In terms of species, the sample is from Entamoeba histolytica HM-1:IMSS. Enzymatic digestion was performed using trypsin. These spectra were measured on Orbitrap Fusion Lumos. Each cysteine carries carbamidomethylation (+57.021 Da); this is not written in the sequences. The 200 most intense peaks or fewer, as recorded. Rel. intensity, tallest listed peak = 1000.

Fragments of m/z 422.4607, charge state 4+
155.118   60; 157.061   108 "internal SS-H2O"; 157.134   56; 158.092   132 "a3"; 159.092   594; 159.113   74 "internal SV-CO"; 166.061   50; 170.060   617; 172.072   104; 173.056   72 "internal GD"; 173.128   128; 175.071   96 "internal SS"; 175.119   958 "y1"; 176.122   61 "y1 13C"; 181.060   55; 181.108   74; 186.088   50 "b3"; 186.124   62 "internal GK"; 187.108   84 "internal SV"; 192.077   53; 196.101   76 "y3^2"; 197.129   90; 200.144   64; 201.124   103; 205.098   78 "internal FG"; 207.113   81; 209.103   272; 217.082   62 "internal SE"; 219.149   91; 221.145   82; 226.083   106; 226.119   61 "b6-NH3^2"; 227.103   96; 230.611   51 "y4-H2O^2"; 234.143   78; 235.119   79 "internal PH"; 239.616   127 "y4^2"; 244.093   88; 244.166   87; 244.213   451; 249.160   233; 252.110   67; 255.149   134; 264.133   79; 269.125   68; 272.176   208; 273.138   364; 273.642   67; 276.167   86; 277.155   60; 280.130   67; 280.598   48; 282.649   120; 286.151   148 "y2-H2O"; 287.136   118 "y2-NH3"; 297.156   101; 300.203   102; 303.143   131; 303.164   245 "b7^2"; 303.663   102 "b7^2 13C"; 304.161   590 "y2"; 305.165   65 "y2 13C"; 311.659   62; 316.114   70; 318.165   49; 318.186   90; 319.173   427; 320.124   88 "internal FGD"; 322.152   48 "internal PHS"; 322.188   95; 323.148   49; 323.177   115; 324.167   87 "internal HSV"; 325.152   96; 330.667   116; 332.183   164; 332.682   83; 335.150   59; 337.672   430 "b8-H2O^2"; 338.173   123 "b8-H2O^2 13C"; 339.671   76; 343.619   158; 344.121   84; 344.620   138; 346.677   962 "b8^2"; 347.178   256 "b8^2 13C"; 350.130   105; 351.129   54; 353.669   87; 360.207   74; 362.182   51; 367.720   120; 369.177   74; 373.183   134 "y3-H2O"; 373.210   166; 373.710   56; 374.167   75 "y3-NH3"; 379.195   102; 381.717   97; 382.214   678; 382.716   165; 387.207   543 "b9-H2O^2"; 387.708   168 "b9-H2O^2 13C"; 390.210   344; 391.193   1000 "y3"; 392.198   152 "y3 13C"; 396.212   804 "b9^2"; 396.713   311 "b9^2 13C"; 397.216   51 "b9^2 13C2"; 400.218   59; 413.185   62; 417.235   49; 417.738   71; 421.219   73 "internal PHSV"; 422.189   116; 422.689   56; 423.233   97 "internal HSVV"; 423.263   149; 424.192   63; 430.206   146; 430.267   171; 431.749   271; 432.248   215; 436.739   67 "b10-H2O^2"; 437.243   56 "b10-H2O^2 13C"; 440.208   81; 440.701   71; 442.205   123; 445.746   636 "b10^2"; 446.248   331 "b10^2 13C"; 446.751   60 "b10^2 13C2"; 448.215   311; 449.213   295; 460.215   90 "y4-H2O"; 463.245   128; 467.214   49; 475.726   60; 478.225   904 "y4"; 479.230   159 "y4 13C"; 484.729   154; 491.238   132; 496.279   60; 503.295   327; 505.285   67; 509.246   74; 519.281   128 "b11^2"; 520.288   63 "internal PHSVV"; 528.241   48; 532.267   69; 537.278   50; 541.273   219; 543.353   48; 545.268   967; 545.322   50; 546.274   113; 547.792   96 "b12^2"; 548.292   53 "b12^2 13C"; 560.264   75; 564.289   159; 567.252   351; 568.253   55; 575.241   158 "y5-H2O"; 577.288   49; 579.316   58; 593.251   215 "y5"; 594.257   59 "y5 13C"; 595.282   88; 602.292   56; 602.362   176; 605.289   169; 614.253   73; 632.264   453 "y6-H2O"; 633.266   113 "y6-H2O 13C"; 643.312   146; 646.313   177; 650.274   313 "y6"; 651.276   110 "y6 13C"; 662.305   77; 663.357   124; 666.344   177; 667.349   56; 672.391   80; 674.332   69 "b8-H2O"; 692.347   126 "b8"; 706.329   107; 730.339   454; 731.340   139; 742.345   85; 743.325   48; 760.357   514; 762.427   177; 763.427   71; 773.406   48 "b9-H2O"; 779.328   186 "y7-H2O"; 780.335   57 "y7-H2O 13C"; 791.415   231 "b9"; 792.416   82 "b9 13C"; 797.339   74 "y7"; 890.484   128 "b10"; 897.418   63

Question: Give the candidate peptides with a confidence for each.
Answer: GAGGKPHSVVFGDSSER
Chance of being right: 0.99
Lower-ranked matches: none found
Apparently also in the isolation window: WLAHNTPEGSR [z=3] - y3 319.173, y4 448.215, y5 545.268, y6 646.313, y7 760.357, y8 897.418